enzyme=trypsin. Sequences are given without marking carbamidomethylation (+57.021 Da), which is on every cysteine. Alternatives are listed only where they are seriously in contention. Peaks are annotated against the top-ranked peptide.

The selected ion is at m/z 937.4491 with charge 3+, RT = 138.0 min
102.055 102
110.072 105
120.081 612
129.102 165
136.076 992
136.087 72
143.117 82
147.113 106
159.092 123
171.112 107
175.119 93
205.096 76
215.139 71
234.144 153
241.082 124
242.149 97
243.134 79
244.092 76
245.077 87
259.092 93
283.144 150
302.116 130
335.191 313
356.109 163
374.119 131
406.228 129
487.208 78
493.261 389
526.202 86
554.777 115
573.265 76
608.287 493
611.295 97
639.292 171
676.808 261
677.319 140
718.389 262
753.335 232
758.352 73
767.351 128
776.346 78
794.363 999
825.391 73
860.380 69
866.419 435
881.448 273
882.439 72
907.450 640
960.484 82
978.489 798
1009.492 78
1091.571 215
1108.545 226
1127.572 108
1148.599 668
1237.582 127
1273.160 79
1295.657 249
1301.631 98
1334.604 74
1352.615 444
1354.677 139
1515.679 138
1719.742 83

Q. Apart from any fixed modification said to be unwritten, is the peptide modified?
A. None.

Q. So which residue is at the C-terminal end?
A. Lysine (K).

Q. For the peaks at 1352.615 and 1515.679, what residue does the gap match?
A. The two peaks differ by 163.064; this matches tyrosine (Y), residue mass 163.063.

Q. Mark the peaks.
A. 147.113 [y(1)+]; 234.144 [y(2)+]; 335.191 [y(3)+]; 406.228 [y(4)+]; 493.261 [y(5)+]; 608.287 [y(6)+]; 794.363 [y(7)+]; 907.450 [y(8)+]; 978.489 [y(9)+]; 1091.571 [y(10)+]; 1148.599 [y(11)+]; 1295.657 [y(12)+]; 526.202 [b(4)+]; 639.292 [b(5)+]; 753.335 [b(6)+]; 866.419 [b(7)+]; 1108.545 [b(9)+]; 554.777 [b(9)++]; 1237.582 [b(10)+]; 1352.615 [b(11)+]; 676.808 [b(11)++]; 1515.679 [b(12)+]; 860.380 [b(14)++]; 129.102 [y(1)-H2O+]; 159.092 [y(3)-H2O++]; 776.346 [y(7)-H2O+]; 960.484 [y(9)-H2O+]; 1334.604 [b(11)-H2O+]; 611.295 [a(5)+]; 143.117 [internal GL-CO]; 171.112 [internal GL]; 205.096 [internal FG]; 215.139 [internal LE-CO]; 241.082 [internal EE-H2O]; 242.149 [internal GLA]; 243.134 [internal LE]; 245.077 [internal ED]; 259.092 [internal EE]; 356.109 [internal EED-H2O]; 374.119 [internal EED]; 102.055 [Imm-E]; 110.072 [Imm-H]; 120.081 [Imm-F]; 136.076 [Imm-Y]

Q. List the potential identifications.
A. VCEHLNLLEEDYFGLALWDSATSK [0.99]

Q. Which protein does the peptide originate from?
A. Protein 4.1 (Epb41, P48193), residues 240 to 263.

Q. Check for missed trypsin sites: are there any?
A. Missed sites: 0.

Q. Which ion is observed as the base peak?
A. m/z 794.363 is labelled y(7)+, which refers to the last 7 residues (WDSATSK), charge 1+.